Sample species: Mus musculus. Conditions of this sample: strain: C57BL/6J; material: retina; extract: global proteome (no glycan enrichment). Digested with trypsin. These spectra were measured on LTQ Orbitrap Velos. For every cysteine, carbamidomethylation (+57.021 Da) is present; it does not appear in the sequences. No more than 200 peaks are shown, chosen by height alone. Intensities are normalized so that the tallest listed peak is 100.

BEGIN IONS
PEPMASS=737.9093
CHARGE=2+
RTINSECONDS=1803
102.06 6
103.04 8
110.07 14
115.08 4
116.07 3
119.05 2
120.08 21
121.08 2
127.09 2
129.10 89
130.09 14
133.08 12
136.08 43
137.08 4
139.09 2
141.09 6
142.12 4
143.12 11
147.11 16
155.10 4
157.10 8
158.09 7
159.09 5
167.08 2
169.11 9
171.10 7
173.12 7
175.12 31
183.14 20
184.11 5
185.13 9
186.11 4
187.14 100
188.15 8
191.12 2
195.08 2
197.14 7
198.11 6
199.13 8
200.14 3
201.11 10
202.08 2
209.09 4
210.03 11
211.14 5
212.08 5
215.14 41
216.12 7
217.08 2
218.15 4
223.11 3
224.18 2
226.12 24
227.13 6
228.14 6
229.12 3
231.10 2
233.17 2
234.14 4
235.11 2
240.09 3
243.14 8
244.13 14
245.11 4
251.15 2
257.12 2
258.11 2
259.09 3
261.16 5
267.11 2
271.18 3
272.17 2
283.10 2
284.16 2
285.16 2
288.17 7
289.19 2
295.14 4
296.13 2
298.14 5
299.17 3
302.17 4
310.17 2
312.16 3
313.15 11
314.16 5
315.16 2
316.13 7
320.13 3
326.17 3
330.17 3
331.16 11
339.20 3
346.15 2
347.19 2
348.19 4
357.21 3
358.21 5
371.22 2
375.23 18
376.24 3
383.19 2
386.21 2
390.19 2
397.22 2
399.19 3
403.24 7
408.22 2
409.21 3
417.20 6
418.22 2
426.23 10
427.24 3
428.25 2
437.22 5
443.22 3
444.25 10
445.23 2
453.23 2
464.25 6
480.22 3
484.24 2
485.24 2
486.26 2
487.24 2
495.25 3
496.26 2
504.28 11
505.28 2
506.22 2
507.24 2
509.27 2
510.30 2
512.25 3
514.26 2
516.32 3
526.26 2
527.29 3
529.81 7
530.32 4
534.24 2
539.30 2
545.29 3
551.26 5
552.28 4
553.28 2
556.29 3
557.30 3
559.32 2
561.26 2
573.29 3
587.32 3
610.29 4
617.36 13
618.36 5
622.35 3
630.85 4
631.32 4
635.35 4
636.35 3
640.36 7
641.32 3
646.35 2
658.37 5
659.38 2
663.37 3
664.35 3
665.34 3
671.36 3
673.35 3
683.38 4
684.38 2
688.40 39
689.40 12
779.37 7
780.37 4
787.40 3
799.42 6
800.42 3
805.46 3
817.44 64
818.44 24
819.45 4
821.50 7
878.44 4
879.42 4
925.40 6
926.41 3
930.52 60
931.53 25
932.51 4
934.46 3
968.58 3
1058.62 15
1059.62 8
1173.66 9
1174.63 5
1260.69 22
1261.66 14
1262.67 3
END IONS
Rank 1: TLSDKLEALESLR, probability 99%
Precursor mass error: +0.1 ppm; Matched intensity: 45%; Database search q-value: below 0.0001; Organism: Mus musculus; Observed mass: 1473.804 Da; Order not fixed by the main ion series: T1-L2, S11-L12
Assigned peaks: 187.14 a2 | 817.44 y7 | 930.52 y8 | 215.14 b2 | 688.40 y6 | 175.12 y1 | 931.53 y8 M+1 | 818.44 y7 M+1 | 1260.69 y11 | 375.23 y3 | 1058.62 y9 | 617.36 y5 | 689.40 y6 M+1 | 504.28 y4 | 331.16 int(SDK) | 313.15 int(SDK-H2O) | 444.25 int(LSDK) | 185.13 int(AL) | 1173.66 y10 | 243.14 int(LE) | 1059.62 y9 M+1 | 188.15 a2 M+1 | 158.09 y1-NH3 | 640.36 b6-H2O | 529.81 y9(2+) | 417.20 b4 | 102.06 imm. E | 799.42 y7-H2O | 658.37 b6 | 618.36 y5 M+1 | 358.21 y3-NH3 | 630.85 y11(2+) | 302.17 b3 | 545.29 b5 | 357.21 int(DKL) | 271.18 y2-NH3 | 587.32 y10(2+) | 671.36 y6-NH3 | 376.24 y3 M+1 | 527.29 b5-H2O | 800.42 y7-H2O M+1 | 399.19 b4-H2O | 217.08 int(ES) | 659.38 b6 M+1 | 505.28 y4 M+1 | 486.26 y4-H2O | 284.16 b3-H2O